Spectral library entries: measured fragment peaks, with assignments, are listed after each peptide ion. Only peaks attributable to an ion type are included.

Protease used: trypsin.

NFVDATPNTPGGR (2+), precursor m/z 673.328
120.081 322 F immonium
127.087 87 internal-PG-28
155.082 41 internal-PG
158.092 60 y1-17
175.119 276 y1
212.104 49 internal-PN
215.102 55 internal-VD
216.097 44 internal-NT
234.124 999 a2
245.092 41 b2-17
262.118 447 b2
270.145 144 internal-ATP
313.150 51 internal-TPN
343.177 59 b3-18
344.159 61 b3-17
361.187 234 b3
369.187 121 y4-17
386.214 234 y4
681.329 73 y7-17
698.357 780 y7
799.404 208 y8
852.427 41 y9-18
870.440 363 y9
967.454 51 y10-18
985.469 521 y10
1084.535 284 y11
Match confidence: very strong

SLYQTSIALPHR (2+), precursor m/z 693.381
136.076 999 Y immonium
158.092 52 y1-17
173.128 320 a2
175.119 474 y1
183.113 47 b2-18
183.149 107 internal-LP-28
201.123 163 b2
211.144 51 internal-LP
212.103 58 internal-QT-18
230.113 45 internal-QT
235.119 43 internal-PH
292.129 194 internal-YQ
392.203 98 y3-17
409.230 401 y3
522.313 88 y4
593.352 237 y5
793.469 234 y7
894.517 369 y8
1005.550 37 y9-17
1022.573 132 y9
Match confidence: very strong

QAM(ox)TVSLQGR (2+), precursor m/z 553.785
158.092 133 y1-17
172.109 162 a2
175.119 288 y1
182.093 342 b2-18
200.104 91 b2
232.141 127 y2
249.089 201 internal-M(ox)T
329.128 96 b3-18
330.113 243 b3-17
343.172 69 y3-17
360.199 157 y3
371.712 112 y7-18^2
431.163 108 b4-17
473.281 122 y4
544.781 340 precursor-18^2
560.315 999 y5
659.385 256 y6
760.431 501 y7
843.468 320 y8-64
Match confidence: very strong